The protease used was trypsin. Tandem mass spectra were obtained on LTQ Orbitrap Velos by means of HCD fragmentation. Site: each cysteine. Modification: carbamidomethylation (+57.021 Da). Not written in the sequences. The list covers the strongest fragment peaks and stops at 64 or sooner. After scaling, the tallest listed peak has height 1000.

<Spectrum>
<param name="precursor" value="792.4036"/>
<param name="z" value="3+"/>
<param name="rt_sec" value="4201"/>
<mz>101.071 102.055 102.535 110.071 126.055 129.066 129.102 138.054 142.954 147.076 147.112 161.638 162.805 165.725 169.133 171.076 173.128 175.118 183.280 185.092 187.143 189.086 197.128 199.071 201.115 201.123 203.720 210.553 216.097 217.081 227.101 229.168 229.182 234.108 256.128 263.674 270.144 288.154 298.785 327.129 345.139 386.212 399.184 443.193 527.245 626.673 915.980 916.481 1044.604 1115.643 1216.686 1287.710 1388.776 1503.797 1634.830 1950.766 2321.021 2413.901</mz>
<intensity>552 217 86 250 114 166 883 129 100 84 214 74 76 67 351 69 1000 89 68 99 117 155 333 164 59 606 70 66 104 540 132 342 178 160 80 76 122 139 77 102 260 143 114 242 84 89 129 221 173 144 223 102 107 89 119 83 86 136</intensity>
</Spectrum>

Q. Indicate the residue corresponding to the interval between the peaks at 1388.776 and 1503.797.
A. Peak-to-peak difference 115.021; matches aspartate (D), residue mass 115.027.

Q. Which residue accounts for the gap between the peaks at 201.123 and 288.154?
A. Difference 87.031, in line with serine (S) (residue mass 87.032).

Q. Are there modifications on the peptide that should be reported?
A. The answer is no.

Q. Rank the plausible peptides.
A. SLSEQPVMDTATATEQAKQLVK (fairly high)

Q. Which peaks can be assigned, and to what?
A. 147.112 y1, 1044.604 y9, 1115.643 y10, 1216.686 y11, 1287.710 y12, 1388.776 y13, 1503.797 y14, 1634.830 y15, 915.980 y17(2+), 201.123 b2, 288.154 b3, 129.102 y1-18, 270.144 b3-18, 399.184 b4-18, 527.245 b5-18, 173.128 a2, 327.129 int SEQ-18, 345.139 int SEQ, 443.193 int PVMD, 101.071 imm. Q, 102.055 imm. E, 916.481 y17(2+) M+1

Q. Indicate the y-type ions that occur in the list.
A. y1, y9, y10, y11, y12, y13, y14, y15 and y17.

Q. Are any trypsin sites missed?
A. 1, namely after K18.

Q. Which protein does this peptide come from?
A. Negative elongation factor E (NELFE, P18615), residues 49 to 70.